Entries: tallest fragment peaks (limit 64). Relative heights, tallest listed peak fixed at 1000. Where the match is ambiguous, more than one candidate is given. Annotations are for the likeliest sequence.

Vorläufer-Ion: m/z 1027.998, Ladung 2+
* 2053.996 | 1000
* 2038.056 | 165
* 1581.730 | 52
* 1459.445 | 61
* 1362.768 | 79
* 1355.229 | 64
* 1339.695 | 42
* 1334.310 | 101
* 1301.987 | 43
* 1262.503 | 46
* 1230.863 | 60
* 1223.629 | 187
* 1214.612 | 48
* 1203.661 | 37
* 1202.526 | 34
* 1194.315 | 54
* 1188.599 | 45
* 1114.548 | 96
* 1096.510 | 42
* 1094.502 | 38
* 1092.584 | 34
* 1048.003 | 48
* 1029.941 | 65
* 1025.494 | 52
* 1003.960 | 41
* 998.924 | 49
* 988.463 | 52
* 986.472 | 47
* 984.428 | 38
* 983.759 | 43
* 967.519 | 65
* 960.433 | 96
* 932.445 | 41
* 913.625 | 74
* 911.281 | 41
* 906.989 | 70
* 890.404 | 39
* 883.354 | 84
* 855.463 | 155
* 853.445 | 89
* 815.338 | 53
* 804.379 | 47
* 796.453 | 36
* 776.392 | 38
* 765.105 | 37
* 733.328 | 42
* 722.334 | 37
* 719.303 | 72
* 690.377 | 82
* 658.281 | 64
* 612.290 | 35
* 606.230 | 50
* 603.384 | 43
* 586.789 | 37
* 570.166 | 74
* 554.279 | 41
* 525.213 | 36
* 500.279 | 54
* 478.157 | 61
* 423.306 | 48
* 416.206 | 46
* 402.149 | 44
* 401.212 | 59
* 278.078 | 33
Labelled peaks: [(1223.629, "y10+"), (960.433, "b8+"), (853.445, "y7+"), (690.377, "y6+"), (719.303, "b6+"), (478.157, "b4+"), (606.230, "b5+"), (932.445, "a8+"), (278.078, "b2+")]
Suggested sequence: NM(+31.99)AEQIIQEIYSQIQSK
Chance of being right: 0.40

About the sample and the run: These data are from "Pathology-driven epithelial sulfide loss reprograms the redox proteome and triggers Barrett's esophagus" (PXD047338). Derived from Homo sapiens. The sample: material: esophageal biopsy. The digestion used trypsin. Data acquired on timsTOF Pro 2.